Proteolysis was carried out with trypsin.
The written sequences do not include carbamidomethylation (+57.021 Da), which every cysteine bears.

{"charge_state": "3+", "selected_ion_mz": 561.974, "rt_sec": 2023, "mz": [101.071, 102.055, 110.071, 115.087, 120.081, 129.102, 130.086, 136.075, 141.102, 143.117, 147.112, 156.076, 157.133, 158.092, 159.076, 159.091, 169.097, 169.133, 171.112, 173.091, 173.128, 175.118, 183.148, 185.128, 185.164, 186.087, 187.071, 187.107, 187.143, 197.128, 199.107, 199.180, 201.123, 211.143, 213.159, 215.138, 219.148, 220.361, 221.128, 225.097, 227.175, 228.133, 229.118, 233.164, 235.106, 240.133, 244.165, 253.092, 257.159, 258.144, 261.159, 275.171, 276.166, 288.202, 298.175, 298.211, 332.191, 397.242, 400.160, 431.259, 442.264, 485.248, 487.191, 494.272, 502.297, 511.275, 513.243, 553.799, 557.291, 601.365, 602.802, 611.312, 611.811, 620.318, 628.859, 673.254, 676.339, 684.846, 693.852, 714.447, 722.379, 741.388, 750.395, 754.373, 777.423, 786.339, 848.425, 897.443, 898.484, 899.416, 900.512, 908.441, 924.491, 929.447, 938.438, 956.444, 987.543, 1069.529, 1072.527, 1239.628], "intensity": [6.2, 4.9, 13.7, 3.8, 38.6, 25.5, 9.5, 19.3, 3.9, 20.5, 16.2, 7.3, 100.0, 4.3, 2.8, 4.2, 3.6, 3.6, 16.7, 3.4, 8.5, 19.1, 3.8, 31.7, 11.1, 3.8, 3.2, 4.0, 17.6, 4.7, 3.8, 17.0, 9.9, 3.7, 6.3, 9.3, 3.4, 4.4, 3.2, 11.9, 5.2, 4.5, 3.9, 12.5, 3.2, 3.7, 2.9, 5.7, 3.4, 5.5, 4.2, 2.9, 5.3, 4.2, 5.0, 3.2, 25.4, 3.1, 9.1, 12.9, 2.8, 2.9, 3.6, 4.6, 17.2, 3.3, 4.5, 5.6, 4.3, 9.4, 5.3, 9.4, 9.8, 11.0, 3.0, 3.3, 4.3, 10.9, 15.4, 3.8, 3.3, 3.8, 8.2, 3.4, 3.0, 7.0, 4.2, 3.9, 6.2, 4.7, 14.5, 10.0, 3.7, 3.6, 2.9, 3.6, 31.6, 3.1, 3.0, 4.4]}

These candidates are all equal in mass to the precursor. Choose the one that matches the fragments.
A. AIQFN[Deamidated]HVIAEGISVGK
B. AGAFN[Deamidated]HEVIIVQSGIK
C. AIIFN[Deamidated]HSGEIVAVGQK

C, which is AIIFN[Deamidated]HSGEIVAVGQK.

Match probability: 98%
Fragment ions: imm(Q) = 101.07 | imm(E) = 102.06 | imm(H) = 110.07 | imm(F) = 120.08 | y1-H2O = 129.10 | y1-NH3 = 130.09 | int. VA-CO = 143.12 | y1 = 147.11 | a2 = 157.13 | int. GQ-CO = 158.09 | int. GE-CO = 159.08 | int. VA = 171.11 | b2 = 185.13 | int. IV-CO = 185.16 | int. GQ = 186.09 | int. GE = 187.07 | int. II-CO = 199.18 | int. IV = 213.16 | int. HS = 225.10 | int. II = 227.18 | int. AVG = 228.13 | int. IF-CO = 233.16 | int. N[Deamidated]H = 253.09 | y2-H2O = 257.16 | y2-NH3 = 258.14 | int. IF = 261.16 | y2 = 275.17 | b3 = 298.21 | y3 = 332.19 | int. FN[Deamidated]H = 400.16 | y4 = 431.26 | int. FN[Deamidated]HS = 487.19 | y10^2+ = 494.27 | y5 = 502.30 | int. IFN[Deamidated]H = 513.24 | y11-H2O^2+ = 553.80 | y6 = 601.37 | y12-H2O^2+ = 611.31 | y12-H2O^2+ 13C = 611.81 | y12^2+ = 620.32 | y13-H2O^2+ = 684.85 | y13^2+ = 693.85 | y7 = 714.45 | y14-H2O^2+ = 741.39 | y14^2+ = 750.40 | y9 = 900.51 | y10 = 987.54 | y12 = 1239.63